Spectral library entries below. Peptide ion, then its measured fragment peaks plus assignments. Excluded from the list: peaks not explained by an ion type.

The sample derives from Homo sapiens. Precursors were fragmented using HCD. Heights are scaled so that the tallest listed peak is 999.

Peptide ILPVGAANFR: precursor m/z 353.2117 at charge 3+
<pre>
pico m/z 112.088, int. 111 (imm. R-NH3)
pico m/z 120.081, int. 999 (imm. F)
pico m/z 158.093, int. 204 (y1-NH3)
pico m/z 175.120, int. 965 (y1)
pico m/z 199.181, int. 724 (a2)
pico m/z 227.176, int. 263 (b2)
pico m/z 254.151, int. 580 (internal PVG)
pico m/z 305.161, int. 131 (y2-NH3)
pico m/z 322.188, int. 486 (y2)
pico m/z 325.188, int. 418 (internal PVGA)
pico m/z 367.235, int. 214 (internal LPVG)
pico m/z 419.206, int. 374 (y3-NH3)
pico m/z 436.232, int. 765 (y3)
pico m/z 490.241, int. 162 (y4-NH3)
pico m/z 507.270, int. 613 (y4)
pico m/z 578.304, int. 117 (y5)
pico m/z 635.328, int. 996 (y6)
pico m/z 734.398, int. 313 (y7)
</pre>
Confidence: almost certain, 99%

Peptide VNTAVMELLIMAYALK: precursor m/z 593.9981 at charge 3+
<pre>
pico m/z 129.103, int. 577 (y1-H2O)
pico m/z 130.087, int. 126 (y1-NH3)
pico m/z 136.076, int. 240 (imm. Y)
pico m/z 147.113, int. 217 (y1)
pico m/z 199.181, int. 273 (internal LL-CO)
pico m/z 207.113, int. 78 (internal AY-CO)
pico m/z 214.119, int. 138 (b2)
pico m/z 216.098, int. 79 (internal NT)
pico m/z 217.137, int. 93 (internal IM-CO)
pico m/z 227.176, int. 154 (internal LL)
pico m/z 235.108, int. 96 (internal AY)
pico m/z 245.132, int. 101 (internal IM)
pico m/z 260.197, int. 162 (y2)
pico m/z 261.091, int. 108 (internal ME)
pico m/z 272.160, int. 81 (internal TAV)
pico m/z 287.135, int. 78 (internal NTA)
pico m/z 306.145, int. 157 (internal AYA)
pico m/z 331.235, int. 252 (y3)
pico m/z 366.149, int. 122 (internal MAY)
pico m/z 368.194, int. 112 (b4-H2O)
pico m/z 374.175, int. 63 (internal MEL)
pico m/z 386.204, int. 194 (b4)
pico m/z 403.199, int. 81 (internal TAVM)
pico m/z 419.229, int. 94 (internal AYAL)
pico m/z 437.187, int. 187 (internal MAYA)
pico m/z 485.270, int. 129 (b5)
pico m/z 494.300, int. 228 (y4)
pico m/z 565.336, int. 507 (y5)
pico m/z 696.376, int. 999 (y6)
pico m/z 727.338, int. 153 (b7-H2O)
pico m/z 728.328, int. 133 (b7-NH3)
pico m/z 745.355, int. 239 (b7)
pico m/z 809.461, int. 871 (y7)
pico m/z 840.431, int. 126 (b8-H2O)
pico m/z 841.417, int. 188 (b8-NH3)
pico m/z 858.445, int. 147 (b8)
pico m/z 922.546, int. 310 (y8)
pico m/z 953.507, int. 71 (b9-H2O)
pico m/z 954.498, int. 66 (b9-NH3)
pico m/z 971.519, int. 66 (b9)
pico m/z 1035.627, int. 80 (y9)
</pre>
Confidence: almost certain, 99%

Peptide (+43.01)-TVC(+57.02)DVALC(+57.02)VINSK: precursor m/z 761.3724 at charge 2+
<pre>
pico m/z 147.113, int. 59 (y1)
pico m/z 226.118, int. 261 (b2-H2O)
pico m/z 234.145, int. 82 (y2)
pico m/z 244.129, int. 78 (b2)
pico m/z 260.104, int. 53 (internal VC(+57.02))
pico m/z 276.064, int. 301 (internal C(+57.02)D)
pico m/z 345.158, int. 86 (internal ALC(+57.02))
pico m/z 348.188, int. 370 (y3)
pico m/z 375.132, int. 359 (internal VC(+57.02)D)
pico m/z 404.164, int. 65 (b3)
pico m/z 446.170, int. 56 (internal C(+57.02)DVA)
pico m/z 461.272, int. 217 (y4)
pico m/z 519.187, int. 243 (b4)
pico m/z 560.338, int. 72 (y5)
pico m/z 618.258, int. 294 (b5)
pico m/z 689.292, int. 266 (b6)
pico m/z 720.369, int. 525 (y6)
pico m/z 833.453, int. 999 (y7)
pico m/z 904.487, int. 639 (y8)
pico m/z 1003.566, int. 156 (y9)
pico m/z 1004.566, int. 180 (y9 iso1)
pico m/z 1118.595, int. 315 (y10)
pico m/z 1278.633, int. 335 (y11)
</pre>
Confidence: almost certain, 99%

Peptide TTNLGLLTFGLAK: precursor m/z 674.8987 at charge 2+
<pre>
pico m/z 120.082, int. 196 (imm. F)
pico m/z 129.103, int. 164 (y1-H2O)
pico m/z 130.087, int. 223 (y1-NH3)
pico m/z 147.113, int. 223 (y1)
pico m/z 175.108, int. 205 (a2)
pico m/z 185.093, int. 134 (b2-H2O)
pico m/z 200.140, int. 305 (y2-H2O)
pico m/z 201.125, int. 243 (y2-NH3)
pico m/z 203.103, int. 259 (b2)
pico m/z 218.151, int. 152 (y2)
pico m/z 285.157, int. 63 (internal NLG)
pico m/z 299.135, int. 185 (b3-H2O)
pico m/z 317.146, int. 271 (b3)
pico m/z 385.246, int. 68 (internal GLLT)
pico m/z 388.255, int. 85 (y4)
pico m/z 430.229, int. 61 (b4)
pico m/z 535.326, int. 164 (y5)
pico m/z 636.375, int. 424 (y6)
pico m/z 749.463, int. 444 (y7)
pico m/z 862.535, int. 208 (y8)
pico m/z 919.565, int. 999 (y9)
pico m/z 1000.542, int. 75 (b10-H2O)
pico m/z 1032.641, int. 219 (y10)
pico m/z 1146.676, int. 214 (y11)
</pre>
Confidence: almost certain, 99%

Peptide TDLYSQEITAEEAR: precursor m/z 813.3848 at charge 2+
<pre>
pico m/z 175.118, int. 94 (y1)
pico m/z 189.087, int. 52 (a2)
pico m/z 215.139, int. 74 (internal IT)
pico m/z 217.081, int. 307 (b2)
pico m/z 231.096, int. 54 (internal EE-CO)
pico m/z 241.081, int. 56 (internal EE-H2O)
pico m/z 243.134, int. 76 (internal EI)
pico m/z 246.157, int. 90 (y2)
pico m/z 259.091, int. 66 (internal EE)
pico m/z 302.171, int. 50 (a3)
pico m/z 312.154, int. 27 (b3-H2O)
pico m/z 330.129, int. 26 (internal AEE)
pico m/z 330.165, int. 428 (b3)
pico m/z 375.197, int. 87 (y3)
pico m/z 465.233, int. 52 (a4)
pico m/z 493.229, int. 56 (b4)
pico m/z 575.278, int. 167 (y5)
pico m/z 676.325, int. 388 (y6)
pico m/z 789.409, int. 343 (y7)
pico m/z 837.362, int. 63 (b7)
pico m/z 918.452, int. 446 (y8)
pico m/z 1029.478, int. 75 (y9-NH3)
pico m/z 1046.511, int. 365 (y9)
pico m/z 1116.522, int. 102 (y10-NH3)
pico m/z 1133.542, int. 999 (y10)
pico m/z 1279.587, int. 47 (y11-NH3)
pico m/z 1296.605, int. 345 (y11)
pico m/z 1409.689, int. 53 (y12)
</pre>
Confidence: almost certain, 99%